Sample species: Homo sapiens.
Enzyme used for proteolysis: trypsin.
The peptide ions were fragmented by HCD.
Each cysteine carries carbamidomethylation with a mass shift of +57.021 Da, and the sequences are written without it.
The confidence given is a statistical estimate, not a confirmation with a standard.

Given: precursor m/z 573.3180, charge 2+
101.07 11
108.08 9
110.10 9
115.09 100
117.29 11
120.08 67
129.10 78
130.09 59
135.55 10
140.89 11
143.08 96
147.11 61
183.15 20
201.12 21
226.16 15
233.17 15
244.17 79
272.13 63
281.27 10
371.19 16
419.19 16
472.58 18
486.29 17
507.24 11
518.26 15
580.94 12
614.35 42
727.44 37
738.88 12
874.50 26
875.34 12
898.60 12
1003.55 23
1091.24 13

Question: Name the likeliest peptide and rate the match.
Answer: [Carbamyl]-VEFIQELPK
Estimated confidence: secure, 99%
Other candidates: none in contention

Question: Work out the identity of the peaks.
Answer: {"101.07": "Q immonium", "115.09": "a1", "120.08": "F immonium", "129.10": "y1-H2O", "130.09": "y1-NH3", "143.08": "b1", "147.11": "y1", "226.16": "y2-H2O", "244.17": "y2", "272.13": "b2", "371.19": "int. IQE", "419.19": "b3", "486.29": "y4", "518.26": "int. EFIQ", "614.35": "y5", "727.44": "y6", "874.50": "y7", "1003.55": "y8"}